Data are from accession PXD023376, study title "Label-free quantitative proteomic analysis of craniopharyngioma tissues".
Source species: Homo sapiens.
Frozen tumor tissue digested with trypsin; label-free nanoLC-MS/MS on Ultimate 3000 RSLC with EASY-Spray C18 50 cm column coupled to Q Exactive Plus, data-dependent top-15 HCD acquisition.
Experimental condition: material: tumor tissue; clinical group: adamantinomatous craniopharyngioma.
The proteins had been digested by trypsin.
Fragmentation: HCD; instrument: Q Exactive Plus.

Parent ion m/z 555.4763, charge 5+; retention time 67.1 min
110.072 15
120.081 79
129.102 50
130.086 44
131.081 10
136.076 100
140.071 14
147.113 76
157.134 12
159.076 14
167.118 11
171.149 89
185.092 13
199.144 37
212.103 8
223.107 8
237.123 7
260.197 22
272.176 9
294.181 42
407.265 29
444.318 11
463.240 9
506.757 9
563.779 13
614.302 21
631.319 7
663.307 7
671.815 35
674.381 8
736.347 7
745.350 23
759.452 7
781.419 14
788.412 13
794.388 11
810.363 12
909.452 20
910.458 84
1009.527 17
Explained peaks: 147.11 (y1 +K) | 260.20 (y2 +L) | 444.32 (y4 +AL) | 788.41 (y7 +NDD) | 463.24 (y8^2 +H) | 506.76 (y9^2 +S) | 563.78 (y10^2 +N) | 614.30 (y11^2 +T) | 671.82 (y12^2 +D) | 745.35 (y13^2 +F) | 159.08 (b2 +TG) | 129.10 (y1-H2O) | 130.09 (y1-NH3) | 663.31 (y12-NH3^2) | 736.35 (y13-H2O^2) | 131.08 (a2) | 110.07 (imm(H)) | 120.08 (imm(F)) | 136.08 (imm(Y))
Peptide call: TGQIFKQ[Deamidated]TYSKFDTNSHNDDALLK with an M+1 precursor (outside chance) or TGQ[Deamidated]IFKQTYSKFDTNSHNDDALLK with an M+1 precursor (outside chance) or TGQIFKQTYSKFDTNSHNDDALLK with an M+2 precursor (outside chance)
Either deamidation, or the instrument picked a heavier isotope.
Protein: Somatotropin (GH1, P01241)
Protein positions: 161-184
Protein's organism: Homo sapiens
Measured neutral mass: 2772.345 Da (M+1 peak)